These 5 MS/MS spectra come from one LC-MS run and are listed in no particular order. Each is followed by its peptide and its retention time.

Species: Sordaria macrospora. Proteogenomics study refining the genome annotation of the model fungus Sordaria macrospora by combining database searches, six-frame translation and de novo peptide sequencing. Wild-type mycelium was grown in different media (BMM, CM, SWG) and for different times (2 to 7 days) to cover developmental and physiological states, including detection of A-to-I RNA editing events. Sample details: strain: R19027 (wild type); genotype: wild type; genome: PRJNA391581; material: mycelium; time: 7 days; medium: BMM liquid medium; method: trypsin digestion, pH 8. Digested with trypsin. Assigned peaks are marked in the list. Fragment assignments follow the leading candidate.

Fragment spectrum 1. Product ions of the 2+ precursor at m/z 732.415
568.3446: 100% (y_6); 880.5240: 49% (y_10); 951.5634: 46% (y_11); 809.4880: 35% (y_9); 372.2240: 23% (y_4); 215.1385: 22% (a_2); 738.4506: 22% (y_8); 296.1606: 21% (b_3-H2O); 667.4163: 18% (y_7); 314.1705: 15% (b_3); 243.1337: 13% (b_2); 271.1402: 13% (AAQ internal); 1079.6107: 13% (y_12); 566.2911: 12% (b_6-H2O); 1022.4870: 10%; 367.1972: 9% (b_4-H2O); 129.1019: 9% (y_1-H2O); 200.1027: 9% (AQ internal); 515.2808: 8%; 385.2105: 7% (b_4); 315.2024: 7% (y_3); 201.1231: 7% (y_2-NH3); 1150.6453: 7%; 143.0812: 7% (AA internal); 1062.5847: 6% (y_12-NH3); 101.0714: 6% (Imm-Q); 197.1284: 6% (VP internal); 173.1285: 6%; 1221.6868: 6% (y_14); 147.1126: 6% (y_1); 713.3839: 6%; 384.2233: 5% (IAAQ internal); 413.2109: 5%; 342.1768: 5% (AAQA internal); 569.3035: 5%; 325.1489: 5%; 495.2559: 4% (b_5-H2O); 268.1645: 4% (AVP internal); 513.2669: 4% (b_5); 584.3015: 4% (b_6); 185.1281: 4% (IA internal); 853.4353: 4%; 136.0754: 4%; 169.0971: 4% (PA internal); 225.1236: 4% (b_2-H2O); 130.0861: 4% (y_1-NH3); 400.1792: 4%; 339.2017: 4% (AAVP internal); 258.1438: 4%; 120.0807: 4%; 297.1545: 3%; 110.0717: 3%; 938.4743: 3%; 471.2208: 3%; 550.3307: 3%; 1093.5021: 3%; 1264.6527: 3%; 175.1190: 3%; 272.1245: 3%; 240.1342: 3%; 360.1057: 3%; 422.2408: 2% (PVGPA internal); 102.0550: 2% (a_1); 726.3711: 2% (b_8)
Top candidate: EIAAQAAAAVPVGPAK, 99%
Retention time: 44.0 min

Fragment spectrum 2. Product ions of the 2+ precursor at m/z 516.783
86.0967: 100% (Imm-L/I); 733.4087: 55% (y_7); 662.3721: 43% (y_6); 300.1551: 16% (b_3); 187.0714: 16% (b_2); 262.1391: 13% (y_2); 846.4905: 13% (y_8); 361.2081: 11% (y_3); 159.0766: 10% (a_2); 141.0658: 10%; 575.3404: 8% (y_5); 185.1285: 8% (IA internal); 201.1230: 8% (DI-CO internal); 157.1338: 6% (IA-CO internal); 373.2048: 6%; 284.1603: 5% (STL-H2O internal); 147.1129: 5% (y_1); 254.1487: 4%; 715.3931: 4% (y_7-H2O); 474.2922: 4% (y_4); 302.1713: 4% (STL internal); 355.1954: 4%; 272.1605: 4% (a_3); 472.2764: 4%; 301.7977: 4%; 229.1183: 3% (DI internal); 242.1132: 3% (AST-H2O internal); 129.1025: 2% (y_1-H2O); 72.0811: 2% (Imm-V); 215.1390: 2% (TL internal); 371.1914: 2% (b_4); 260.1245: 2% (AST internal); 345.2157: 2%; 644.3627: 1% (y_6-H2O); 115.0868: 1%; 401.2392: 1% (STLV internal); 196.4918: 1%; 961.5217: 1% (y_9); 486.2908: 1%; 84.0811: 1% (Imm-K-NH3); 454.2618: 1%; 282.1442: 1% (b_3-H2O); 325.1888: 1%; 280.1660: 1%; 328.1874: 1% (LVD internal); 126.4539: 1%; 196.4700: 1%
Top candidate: ADIASTLVDK, 99%
Retention time: 36.1 min

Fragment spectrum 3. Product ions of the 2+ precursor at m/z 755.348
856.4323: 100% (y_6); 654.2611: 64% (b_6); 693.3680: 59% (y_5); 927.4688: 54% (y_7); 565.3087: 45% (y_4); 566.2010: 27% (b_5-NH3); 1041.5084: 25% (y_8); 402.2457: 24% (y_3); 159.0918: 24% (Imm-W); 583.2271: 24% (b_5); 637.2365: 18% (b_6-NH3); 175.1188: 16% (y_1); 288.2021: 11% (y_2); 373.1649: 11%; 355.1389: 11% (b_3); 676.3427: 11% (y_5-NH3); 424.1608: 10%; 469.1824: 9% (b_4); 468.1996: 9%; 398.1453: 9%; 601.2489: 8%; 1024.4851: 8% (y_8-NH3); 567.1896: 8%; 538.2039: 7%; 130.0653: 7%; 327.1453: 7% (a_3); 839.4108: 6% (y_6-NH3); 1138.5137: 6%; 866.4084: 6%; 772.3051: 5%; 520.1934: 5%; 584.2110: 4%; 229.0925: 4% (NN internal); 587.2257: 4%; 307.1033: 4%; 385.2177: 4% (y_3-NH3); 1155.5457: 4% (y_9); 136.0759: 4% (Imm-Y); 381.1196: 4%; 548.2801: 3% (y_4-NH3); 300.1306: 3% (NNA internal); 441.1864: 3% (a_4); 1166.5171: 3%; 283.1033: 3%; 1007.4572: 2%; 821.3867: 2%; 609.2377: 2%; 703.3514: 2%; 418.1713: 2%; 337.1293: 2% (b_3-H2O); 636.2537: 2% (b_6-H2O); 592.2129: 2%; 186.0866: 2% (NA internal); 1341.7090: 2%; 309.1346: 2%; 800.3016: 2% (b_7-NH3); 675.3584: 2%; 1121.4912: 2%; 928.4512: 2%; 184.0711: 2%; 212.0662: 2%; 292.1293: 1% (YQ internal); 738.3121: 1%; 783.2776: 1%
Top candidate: (-17.03)-QGWNNAYQYNLR, 99%
Retention time: 62.9 min

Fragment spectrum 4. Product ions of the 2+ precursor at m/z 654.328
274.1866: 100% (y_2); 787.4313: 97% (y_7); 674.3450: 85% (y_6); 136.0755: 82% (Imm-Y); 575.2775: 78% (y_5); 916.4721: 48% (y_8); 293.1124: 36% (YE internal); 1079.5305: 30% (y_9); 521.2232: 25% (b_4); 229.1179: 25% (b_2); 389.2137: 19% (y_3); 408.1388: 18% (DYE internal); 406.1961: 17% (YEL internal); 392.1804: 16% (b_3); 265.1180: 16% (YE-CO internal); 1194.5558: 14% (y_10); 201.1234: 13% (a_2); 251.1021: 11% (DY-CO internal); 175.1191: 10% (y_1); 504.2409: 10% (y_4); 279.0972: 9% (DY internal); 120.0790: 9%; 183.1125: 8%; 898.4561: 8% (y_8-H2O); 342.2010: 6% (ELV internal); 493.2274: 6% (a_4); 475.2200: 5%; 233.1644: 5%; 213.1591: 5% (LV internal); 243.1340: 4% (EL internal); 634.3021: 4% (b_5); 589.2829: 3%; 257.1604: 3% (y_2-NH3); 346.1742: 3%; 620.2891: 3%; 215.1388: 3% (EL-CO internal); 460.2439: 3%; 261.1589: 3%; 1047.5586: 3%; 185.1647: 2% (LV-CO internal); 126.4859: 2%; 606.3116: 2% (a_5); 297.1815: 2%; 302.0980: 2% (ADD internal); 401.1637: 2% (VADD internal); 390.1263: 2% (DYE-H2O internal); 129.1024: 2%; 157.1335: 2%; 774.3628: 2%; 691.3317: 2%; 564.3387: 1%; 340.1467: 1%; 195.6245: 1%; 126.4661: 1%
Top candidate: LDYELVADDVR, 99%
Retention time: 55.0 min

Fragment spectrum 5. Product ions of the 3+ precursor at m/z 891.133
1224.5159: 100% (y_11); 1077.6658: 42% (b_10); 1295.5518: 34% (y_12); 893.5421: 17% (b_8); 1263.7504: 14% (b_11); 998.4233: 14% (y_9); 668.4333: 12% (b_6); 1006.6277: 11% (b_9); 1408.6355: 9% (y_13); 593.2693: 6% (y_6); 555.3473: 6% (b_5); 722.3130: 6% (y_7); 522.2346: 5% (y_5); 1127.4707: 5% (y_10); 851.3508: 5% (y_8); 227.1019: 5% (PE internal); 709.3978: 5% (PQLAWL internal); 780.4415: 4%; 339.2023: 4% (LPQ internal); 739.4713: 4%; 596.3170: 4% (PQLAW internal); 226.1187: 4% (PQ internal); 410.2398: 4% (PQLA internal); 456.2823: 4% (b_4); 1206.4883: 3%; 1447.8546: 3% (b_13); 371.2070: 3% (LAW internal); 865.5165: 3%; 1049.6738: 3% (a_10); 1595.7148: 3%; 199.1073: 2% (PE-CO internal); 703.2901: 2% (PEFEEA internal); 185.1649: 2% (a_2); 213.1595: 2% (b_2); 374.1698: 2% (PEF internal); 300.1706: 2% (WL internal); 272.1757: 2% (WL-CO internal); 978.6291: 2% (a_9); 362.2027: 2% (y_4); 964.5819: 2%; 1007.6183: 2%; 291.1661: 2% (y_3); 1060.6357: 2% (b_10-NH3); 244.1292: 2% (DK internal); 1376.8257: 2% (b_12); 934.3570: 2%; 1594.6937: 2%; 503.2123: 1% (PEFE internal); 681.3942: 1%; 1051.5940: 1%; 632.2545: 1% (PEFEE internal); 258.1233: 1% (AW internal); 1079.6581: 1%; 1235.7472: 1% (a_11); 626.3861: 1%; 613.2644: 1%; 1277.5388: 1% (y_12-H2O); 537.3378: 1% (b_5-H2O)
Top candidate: IVDKVLPQLAWLAPEFEEAC(+57.02)AGSK, 99%
Retention time: 90.3 min